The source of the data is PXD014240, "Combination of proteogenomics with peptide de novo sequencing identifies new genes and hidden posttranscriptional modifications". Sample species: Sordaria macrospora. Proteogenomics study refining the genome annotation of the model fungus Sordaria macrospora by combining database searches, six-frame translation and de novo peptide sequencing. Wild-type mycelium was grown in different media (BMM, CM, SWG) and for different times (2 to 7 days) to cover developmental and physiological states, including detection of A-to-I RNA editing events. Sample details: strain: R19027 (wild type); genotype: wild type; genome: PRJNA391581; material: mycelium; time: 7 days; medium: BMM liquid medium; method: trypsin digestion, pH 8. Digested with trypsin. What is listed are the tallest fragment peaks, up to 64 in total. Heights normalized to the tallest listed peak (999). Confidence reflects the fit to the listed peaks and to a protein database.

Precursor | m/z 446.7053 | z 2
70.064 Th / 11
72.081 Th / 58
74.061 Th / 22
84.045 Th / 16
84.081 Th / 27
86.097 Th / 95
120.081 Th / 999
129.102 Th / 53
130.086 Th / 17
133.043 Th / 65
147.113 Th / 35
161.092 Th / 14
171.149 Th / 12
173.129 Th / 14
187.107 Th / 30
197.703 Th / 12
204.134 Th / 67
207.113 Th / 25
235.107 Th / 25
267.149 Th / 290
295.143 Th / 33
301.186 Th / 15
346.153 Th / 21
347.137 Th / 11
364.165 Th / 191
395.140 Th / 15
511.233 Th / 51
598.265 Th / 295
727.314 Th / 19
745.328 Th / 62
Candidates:
* FFSFC[Carbamidomethyl]GK, probability 99%
Molecular formula: C43H57N9O10S | Matched intensity: 89% | Bond coverage: 6 of 6 | Protein: RRM domain-containing protein (SMACR_00702, A0A8S8ZWS9) | Organism: Sordaria macrospora | Precursor neutral mass: 891.396 Da | Order not shown by the fragments: none
Explained peaks:
70.064 Th / 11 = none
72.081 Th / 58 = none
74.061 Th / 22 = none
84.045 Th / 16 = none
84.081 Th / 27 = K-NH3 immonium
86.097 Th / 95 = none
120.081 Th / 999 = F immonium
129.102 Th / 53 = y1-H2O
130.086 Th / 17 = y1-NH3
133.043 Th / 65 = C(cam) immonium
147.113 Th / 35 = y1
161.092 Th / 14 = none
171.149 Th / 12 = none
173.129 Th / 14 = none
187.107 Th / 30 = y2-NH3
197.703 Th / 12 = none
204.134 Th / 67 = y2
207.113 Th / 25 = int(FS-CO)
235.107 Th / 25 = int(FS)
267.149 Th / 290 = a2
295.143 Th / 33 = b2
301.186 Th / 15 = none
346.153 Th / 21 = y3-H2O
347.137 Th / 11 = y3-NH3
364.165 Th / 191 = y3
395.140 Th / 15 = int(SFC[Carbamidomethyl])
511.233 Th / 51 = y4
598.265 Th / 295 = y5
727.314 Th / 19 = none
745.328 Th / 62 = y6